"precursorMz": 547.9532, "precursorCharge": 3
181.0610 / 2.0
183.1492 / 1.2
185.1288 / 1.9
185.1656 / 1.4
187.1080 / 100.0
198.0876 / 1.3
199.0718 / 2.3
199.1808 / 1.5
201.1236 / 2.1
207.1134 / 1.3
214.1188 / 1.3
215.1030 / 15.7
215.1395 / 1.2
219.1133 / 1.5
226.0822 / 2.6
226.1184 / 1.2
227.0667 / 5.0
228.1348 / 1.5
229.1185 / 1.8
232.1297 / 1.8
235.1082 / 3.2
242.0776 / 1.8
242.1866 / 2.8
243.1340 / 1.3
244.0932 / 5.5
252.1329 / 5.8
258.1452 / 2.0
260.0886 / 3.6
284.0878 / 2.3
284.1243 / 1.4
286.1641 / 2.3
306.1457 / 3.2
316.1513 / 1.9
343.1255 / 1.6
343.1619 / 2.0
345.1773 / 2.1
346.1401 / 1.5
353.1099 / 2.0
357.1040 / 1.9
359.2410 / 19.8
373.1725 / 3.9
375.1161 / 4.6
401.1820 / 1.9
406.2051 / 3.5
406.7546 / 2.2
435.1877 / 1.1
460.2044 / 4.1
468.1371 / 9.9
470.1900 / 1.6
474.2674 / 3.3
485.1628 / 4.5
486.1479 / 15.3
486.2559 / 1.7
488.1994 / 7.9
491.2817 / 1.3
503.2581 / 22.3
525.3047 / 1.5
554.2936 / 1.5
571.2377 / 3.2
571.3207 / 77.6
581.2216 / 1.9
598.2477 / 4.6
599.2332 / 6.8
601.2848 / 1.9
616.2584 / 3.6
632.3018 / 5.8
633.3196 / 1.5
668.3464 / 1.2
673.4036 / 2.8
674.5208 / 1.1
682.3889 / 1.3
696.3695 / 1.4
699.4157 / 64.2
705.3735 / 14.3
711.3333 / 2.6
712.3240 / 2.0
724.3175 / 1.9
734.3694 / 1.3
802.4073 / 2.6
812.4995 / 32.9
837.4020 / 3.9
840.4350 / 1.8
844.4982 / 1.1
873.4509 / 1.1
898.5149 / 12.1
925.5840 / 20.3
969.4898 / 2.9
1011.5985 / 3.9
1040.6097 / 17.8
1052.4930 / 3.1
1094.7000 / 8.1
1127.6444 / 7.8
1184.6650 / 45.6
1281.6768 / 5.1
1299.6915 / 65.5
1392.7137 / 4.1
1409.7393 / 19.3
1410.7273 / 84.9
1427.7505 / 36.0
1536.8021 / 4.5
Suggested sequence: DVQN(+0.98)GSDLIKPDAIR
Assignment confidence: almost certain, 99%
Modified residues: deamidation on N4
Calculated mass: 1640.8370 Da
Precursor error: +0.5 ppm
Backbone bonds with an ion: 12 of 14
Protein match: Coatomer subunit gamma (SEC21, P32074)
Protein positions: 109-123
Protein's organism: Saccharomyces cerevisiae
Measured neutral mass: 1640.838 Da
Residues whose order the peaks leave open: D1-V2, A13-I14
Assignments:
m/z 185.1288: internal-AI
m/z 187.1080: a2
m/z 201.1236: internal-DL-CO
m/z 215.1030: b2
m/z 228.1348: internal-VQ
m/z 229.1185: internal-DL
m/z 242.0776: internal-N(+0.98)GS-H2O
m/z 242.1866: internal-IK
m/z 244.0932: internal-QN(+0.98)
m/z 260.0886: internal-N(+0.98)GS
m/z 284.1243: internal-PDA
m/z 286.1641: y5^2
m/z 316.1513: internal-SDL
m/z 343.1619: b3
m/z 359.2410: y3
m/z 373.1725: internal-GSDL
m/z 375.1161: internal-N(+0.98)GSD
m/z 406.7546: y7^2
m/z 474.2674: y4
m/z 554.2936: y5-NH3
m/z 571.3207: y5
m/z 682.3889: y6-NH3
m/z 699.4157: y6
m/z 705.3735: y13-H2O^2
m/z 734.3694: b14^2
m/z 812.4995: y7
m/z 925.5840: y8
m/z 1040.6097: y9
m/z 1127.6444: y10
m/z 1184.6650: y11
m/z 1281.6768: y12-H2O
m/z 1299.6915: y12
m/z 1409.7393: y13-H2O
m/z 1410.7273: y13-NH3
m/z 1427.7505: y13

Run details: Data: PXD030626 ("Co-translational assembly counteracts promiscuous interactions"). This one is from Saccharomyces cerevisiae. Conditions of this sample: material: affinity pull-down eluate. The proteins were cleaved with trypsin. Spectrometer: Orbitrap Fusion Lumos. Fragments with a clear isotope pattern were recalculated as singly charged ions.